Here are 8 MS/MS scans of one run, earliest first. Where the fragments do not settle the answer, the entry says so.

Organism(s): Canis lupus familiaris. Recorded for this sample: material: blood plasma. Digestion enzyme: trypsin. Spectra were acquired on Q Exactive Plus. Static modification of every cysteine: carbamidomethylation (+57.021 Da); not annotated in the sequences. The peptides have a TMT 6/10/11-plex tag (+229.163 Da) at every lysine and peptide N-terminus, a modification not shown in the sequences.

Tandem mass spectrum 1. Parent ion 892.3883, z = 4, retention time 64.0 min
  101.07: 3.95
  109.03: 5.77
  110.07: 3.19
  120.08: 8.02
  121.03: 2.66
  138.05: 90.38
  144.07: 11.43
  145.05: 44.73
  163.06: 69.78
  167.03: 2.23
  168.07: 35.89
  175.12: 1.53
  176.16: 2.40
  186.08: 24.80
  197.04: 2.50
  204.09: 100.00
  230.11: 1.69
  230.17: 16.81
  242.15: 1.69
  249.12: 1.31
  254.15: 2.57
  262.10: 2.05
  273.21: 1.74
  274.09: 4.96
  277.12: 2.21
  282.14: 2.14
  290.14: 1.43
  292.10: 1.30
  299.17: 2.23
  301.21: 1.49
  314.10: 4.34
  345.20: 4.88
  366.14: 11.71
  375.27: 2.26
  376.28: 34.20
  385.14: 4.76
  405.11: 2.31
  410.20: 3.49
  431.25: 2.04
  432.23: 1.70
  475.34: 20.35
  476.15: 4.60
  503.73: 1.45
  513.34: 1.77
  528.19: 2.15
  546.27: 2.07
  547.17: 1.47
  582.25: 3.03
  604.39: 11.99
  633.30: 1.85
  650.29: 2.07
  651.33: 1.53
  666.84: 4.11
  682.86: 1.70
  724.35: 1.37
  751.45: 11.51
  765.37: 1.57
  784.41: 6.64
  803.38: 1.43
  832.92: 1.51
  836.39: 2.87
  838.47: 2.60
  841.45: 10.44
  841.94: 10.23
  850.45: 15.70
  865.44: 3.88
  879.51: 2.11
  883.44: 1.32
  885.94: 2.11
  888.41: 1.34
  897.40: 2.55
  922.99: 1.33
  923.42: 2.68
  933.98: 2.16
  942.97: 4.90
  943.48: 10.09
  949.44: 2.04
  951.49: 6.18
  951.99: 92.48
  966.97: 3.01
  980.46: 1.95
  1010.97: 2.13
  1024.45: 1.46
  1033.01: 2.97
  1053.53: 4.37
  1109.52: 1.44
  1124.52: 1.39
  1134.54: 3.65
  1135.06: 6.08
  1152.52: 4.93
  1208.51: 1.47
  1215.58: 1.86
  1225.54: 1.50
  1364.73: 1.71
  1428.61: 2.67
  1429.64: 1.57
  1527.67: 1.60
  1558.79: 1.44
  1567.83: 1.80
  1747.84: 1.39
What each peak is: 101.07 imm. Q | 120.08 imm. F | 138.05 oxonium HexNAc fragment | 144.07 oxonium HexNAc fragment | 168.07 oxonium HexNAc-2H2O | 186.08 oxonium HexNAc-H2O | 204.09 oxonium HexNAc | 230.11 int(TQ) | 230.17 whole tag | 249.12 int(FE-CO) | 277.12 int(FE) | 345.20 b1 | 366.14 oxonium HexHexNAc | 376.28 y1 | 431.25 y5-H2O++ | 432.23 b2 | 475.34 y2 | 528.19 oxonium Hex2HexNAc | 546.27 b3 | 604.39 y3 | 633.30 b4 | 751.45 y4 | 803.38 b6-H2O | 850.45 Y0++ | 879.51 y5 | 949.44 b7 | 951.99 Y1++ | 1053.53 Y2++ | 1215.58 Y4++
Suggested sequence: DSNSSTQFEVK carrying about 1865 Da of N-glycan of unsettled composition, taking the precursor as the M+2 isotope peak (very likely, 90%)

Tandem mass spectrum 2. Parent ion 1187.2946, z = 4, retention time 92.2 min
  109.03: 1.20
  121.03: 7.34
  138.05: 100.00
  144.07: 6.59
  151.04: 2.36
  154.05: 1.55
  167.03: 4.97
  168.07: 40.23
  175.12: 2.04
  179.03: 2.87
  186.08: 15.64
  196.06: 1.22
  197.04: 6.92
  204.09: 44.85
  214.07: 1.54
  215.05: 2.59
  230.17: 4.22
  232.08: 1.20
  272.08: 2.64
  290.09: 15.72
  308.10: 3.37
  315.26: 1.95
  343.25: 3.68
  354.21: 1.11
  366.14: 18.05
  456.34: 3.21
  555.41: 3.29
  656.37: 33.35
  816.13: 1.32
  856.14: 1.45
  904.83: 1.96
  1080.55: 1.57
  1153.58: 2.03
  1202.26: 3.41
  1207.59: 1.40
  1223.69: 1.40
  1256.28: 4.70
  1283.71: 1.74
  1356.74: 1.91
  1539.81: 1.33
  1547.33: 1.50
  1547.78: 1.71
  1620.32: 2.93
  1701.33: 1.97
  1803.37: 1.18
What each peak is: 138.05 oxonium HexNAc fragment | 144.07 oxonium HexNAc fragment | 168.07 oxonium HexNAc-2H2O | 175.12 y1 | 186.08 oxonium HexNAc-H2O | 204.09 oxonium HexNAc | 230.17 whole tag | 290.09 oxonium NeuGc-H2O | 308.10 oxonium NeuGc | 315.26 a1 | 343.25 b1 | 354.21 y3-NH3 | 366.14 oxonium HexHexNAc | 456.34 b2 | 555.41 b3 | 656.37 y6 | 856.14 Y1+++ | 904.83 Y1+Fuc+++ | 1283.71 Y1++ | 1356.74 Y1+Fuc++
Suggested sequence: IIVPLNNREN[Glycan:HexNAc4Hex5Fuc1NeuGc2]ISDPTSPVR (very likely, 90%)

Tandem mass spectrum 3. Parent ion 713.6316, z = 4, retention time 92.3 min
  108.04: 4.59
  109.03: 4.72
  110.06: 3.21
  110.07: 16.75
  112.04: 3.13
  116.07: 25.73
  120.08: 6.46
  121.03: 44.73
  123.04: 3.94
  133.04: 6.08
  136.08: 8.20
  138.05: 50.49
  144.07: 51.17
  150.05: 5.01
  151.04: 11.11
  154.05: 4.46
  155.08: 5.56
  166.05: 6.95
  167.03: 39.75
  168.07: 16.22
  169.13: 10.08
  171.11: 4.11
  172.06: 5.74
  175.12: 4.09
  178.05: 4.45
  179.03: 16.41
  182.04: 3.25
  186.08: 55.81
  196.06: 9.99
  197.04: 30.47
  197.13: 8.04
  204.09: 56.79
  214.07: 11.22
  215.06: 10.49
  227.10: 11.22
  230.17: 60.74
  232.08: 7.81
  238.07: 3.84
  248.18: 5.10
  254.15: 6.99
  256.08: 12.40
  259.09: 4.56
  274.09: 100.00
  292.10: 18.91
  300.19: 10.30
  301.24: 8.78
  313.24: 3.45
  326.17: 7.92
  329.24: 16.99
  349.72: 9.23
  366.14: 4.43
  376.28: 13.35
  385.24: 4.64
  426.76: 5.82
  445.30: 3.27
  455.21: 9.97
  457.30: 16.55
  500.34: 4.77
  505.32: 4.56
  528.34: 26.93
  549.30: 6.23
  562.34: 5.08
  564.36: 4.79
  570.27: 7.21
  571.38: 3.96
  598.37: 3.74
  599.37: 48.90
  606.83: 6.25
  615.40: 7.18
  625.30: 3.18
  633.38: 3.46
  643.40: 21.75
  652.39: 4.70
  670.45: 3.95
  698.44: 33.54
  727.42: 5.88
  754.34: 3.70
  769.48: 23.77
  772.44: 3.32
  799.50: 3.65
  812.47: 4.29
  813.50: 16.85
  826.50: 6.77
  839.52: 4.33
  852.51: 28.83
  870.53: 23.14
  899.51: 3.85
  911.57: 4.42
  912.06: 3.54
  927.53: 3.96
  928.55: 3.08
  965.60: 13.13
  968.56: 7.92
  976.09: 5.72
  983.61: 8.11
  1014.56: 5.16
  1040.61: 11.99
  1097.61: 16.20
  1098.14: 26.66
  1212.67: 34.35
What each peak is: 116.07 y1 | 138.05 oxonium HexNAc fragment | 144.07 oxonium HexNAc fragment | 168.07 oxonium HexNAc-2H2O | 169.13 int(PV-CO) | 171.11 int(AV) | 186.08 oxonium HexNAc-H2O | 197.13 int(PV) | 204.09 oxonium HexNAc | 227.10 y2-H2O | 230.17 whole tag | 259.09 int(EE) | 274.09 oxonium NeuAc-H2O | 292.10 oxonium NeuAc | 301.24 a1 | 326.17 int(PVE) | 329.24 b1 | 366.14 oxonium HexHexNAc | 385.24 int(VATI) | 445.30 int(SK) | 455.21 y4-H2O | 457.30 b2 | 500.34 a3 | 528.34 b3 | 549.30 y8-H2O++ | 570.27 y5 | 571.38 a4 | 599.37 b4 | 606.83 y9++ | 643.40 int(PTSK) | 670.45 a5 | 698.44 b5 | 769.48 b6 | 813.50 b12++ | 839.52 int(PTSKPV) | 852.51 b7-H2O | 870.53 b7 | 927.53 y6 | 965.60 b8-H2O | 976.09 b15++ | 983.61 b8 | 1014.56 y7 | 1040.61 b16++ | 1097.61 y8-H2O | 1098.14 Y0++ | 1212.67 y9
Suggested sequence: VQAAVATIPTSKPVEEP with O-linked sugar of composition HexNAc1Hex1NeuAc1 (+656.228 Da) (unlocalised) (very likely, 90%)

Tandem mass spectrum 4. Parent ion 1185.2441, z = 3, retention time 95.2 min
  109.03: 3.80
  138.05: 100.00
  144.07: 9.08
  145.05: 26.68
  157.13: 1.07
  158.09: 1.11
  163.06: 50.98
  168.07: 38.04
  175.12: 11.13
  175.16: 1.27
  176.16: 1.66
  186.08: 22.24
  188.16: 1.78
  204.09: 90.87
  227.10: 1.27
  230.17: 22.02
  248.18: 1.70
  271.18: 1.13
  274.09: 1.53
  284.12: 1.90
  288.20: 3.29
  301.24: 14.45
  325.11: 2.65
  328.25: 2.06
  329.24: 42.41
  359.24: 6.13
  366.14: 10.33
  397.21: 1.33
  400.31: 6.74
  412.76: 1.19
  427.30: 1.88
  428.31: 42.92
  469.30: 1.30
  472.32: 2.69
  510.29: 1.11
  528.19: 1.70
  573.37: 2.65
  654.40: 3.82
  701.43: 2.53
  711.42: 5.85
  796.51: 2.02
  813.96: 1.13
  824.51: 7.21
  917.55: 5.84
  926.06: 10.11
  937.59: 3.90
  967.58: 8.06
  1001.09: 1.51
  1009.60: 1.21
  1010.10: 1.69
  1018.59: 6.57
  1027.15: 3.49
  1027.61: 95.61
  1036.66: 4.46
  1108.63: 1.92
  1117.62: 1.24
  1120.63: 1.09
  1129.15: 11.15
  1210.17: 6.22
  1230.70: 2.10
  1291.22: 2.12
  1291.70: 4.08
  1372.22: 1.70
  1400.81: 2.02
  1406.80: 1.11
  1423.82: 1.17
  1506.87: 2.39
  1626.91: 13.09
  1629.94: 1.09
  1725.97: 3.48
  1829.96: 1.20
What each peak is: 138.05 oxonium HexNAc fragment | 144.07 oxonium HexNAc fragment | 158.09 y1-NH3 | 168.07 oxonium HexNAc-2H2O | 175.12 y1 | 186.08 oxonium HexNAc-H2O | 204.09 oxonium HexNAc | 227.10 int(PE) | 230.17 whole tag | 271.18 y2-NH3 | 284.12 int(PEG) | 288.20 y2 | 301.24 a1 | 329.24 b1 | 359.24 y3 | 366.14 oxonium HexHexNAc | 397.21 int(PEGI) | 400.31 a2 | 428.31 b2 | 472.32 y4 | 510.29 int(PEGIL) | 528.19 oxonium Hex2HexNAc | 573.37 y5 | 654.40 b4 | 701.43 y6 | 711.42 b5 | 796.51 a6 | 824.51 b6 | 926.06 Y0++ | 937.59 b7 | 1036.66 b8 | 1129.15 Y2++ | 1210.17 Y3++ | 1372.22 Y5++ | 1406.80 y13-NH3 | 1423.82 y13
Suggested sequence: VVPEGILVN[Glycan:HexNAc2Hex8]QTLAIR (very likely, 90%)

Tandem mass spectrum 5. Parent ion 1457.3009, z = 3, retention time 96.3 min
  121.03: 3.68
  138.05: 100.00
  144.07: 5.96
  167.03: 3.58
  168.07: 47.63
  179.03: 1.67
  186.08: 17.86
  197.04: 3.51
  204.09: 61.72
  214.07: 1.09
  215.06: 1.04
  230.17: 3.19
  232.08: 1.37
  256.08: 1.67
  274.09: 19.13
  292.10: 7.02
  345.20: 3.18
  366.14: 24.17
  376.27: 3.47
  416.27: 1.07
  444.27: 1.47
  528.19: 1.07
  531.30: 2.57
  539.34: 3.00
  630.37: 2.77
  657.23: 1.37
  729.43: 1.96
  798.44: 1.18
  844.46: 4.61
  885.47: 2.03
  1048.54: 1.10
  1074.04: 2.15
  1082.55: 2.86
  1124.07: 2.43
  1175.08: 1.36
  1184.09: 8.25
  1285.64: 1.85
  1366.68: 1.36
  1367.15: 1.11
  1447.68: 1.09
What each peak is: 138.05 oxonium HexNAc fragment | 144.07 oxonium HexNAc fragment | 168.07 oxonium HexNAc-2H2O | 186.08 oxonium HexNAc-H2O | 204.09 oxonium HexNAc | 230.17 whole tag | 274.09 oxonium NeuAc-H2O | 292.10 oxonium NeuAc | 345.20 b1 | 366.14 oxonium HexHexNAc | 376.27 y1 | 416.27 a2 | 444.27 b2 | 528.19 oxonium Hex2HexNAc | 531.30 b3 | 539.34 y2 | 630.37 b4 | 657.23 oxonium HexHexNAcNeuAc | 729.43 b5 | 798.44 y4 | 844.46 b6 | 885.47 y5 | 1048.54 y6 | 1082.55 Y0++ | 1184.09 Y1++ | 1285.64 Y2++ | 1366.68 b11 | 1447.68 Y4++
Suggested sequence: DVSVVDSAN[Glycan:HexNAc4Hex5NeuAc2]YSCVYK at M+1 (very likely, 90%)

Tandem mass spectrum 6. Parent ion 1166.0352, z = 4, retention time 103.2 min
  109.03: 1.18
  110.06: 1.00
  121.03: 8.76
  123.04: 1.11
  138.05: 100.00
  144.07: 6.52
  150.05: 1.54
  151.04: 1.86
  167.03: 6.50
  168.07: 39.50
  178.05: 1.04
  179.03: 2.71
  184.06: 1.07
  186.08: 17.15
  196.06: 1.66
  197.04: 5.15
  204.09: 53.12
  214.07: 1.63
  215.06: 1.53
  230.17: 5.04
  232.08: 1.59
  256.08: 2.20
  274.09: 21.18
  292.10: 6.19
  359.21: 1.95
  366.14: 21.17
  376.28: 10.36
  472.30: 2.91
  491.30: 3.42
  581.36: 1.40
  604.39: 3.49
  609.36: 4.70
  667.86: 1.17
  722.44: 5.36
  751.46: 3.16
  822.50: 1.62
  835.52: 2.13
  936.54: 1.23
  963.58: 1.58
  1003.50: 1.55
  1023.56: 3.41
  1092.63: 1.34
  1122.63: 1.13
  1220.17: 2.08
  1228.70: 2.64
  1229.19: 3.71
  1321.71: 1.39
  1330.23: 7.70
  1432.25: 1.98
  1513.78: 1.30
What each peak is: 138.05 oxonium HexNAc fragment | 144.07 oxonium HexNAc fragment | 168.07 oxonium HexNAc-2H2O | 186.08 oxonium HexNAc-H2O | 204.09 oxonium HexNAc | 230.17 whole tag | 274.09 oxonium NeuAc-H2O | 292.10 oxonium NeuAc | 359.21 b1 | 366.14 oxonium HexHexNAc | 376.28 y1 | 472.30 b2 | 491.30 y2 | 581.36 a3 | 604.39 y3 | 609.36 b3 | 667.86 b9++ | 722.44 b4 | 751.46 y4 | 822.50 y5 | 835.52 b5 | 936.54 y6 | 963.58 b6 | 1023.56 y7 | 1092.63 b7 | 1122.63 y8 | 1228.70 Y0++ | 1330.23 Y1++
Suggested sequence: ELHLLQEQN[Glycan:HexNAc4Hex5NeuAc2]VSNAFLDK (very likely, 90%)

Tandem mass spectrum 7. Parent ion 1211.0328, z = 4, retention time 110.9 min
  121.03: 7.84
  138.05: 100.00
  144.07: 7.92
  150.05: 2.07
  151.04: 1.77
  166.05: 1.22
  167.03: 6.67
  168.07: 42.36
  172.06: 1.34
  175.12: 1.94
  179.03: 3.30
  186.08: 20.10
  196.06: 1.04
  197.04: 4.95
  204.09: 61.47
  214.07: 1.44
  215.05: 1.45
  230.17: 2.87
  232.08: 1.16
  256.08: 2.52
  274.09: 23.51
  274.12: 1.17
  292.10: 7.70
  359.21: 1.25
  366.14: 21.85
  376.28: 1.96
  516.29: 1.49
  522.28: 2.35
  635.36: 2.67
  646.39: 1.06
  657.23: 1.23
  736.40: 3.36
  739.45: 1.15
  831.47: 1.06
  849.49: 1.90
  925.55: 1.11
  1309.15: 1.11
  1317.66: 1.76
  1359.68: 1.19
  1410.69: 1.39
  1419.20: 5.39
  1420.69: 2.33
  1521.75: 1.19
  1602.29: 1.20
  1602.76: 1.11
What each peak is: none
Suggested sequence: not identified

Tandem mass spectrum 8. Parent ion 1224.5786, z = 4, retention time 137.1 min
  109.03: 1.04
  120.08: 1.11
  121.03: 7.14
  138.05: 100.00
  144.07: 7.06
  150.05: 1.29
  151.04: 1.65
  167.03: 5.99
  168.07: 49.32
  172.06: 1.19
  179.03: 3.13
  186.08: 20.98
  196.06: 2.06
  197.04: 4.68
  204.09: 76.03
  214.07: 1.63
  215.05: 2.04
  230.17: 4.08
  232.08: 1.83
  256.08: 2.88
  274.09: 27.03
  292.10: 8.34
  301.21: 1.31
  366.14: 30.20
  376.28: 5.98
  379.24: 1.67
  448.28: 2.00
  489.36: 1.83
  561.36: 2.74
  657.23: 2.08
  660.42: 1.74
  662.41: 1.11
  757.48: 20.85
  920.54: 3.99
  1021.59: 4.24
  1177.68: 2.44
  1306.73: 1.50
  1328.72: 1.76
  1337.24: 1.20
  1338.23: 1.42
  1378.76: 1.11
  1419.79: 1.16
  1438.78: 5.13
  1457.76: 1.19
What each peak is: 120.08 imm. F | 138.05 oxonium HexNAc fragment | 144.07 oxonium HexNAc fragment | 168.07 oxonium HexNAc-2H2O | 186.08 oxonium HexNAc-H2O | 204.09 oxonium HexNAc | 230.17 whole tag | 274.09 oxonium NeuAc-H2O | 292.10 oxonium NeuAc | 301.21 b1 | 366.14 oxonium HexHexNAc | 376.28 y1 | 379.24 y5++ | 448.28 b2 | 489.36 y2 | 561.36 b3 | 657.23 oxonium HexHexNAcNeuAc | 660.42 y4 | 662.41 b4 | 757.48 y5 | 920.54 y6 | 1021.59 y7 | 1177.68 y9 | 1306.73 y10 | 1337.24 Y0++ | 1419.79 y11 | 1438.78 Y1++
Suggested sequence: AFITNFSMIIEGVTYPGNIK, glycosylated (about 2222 Da of glycan, composition uncertain) (very likely, 90%)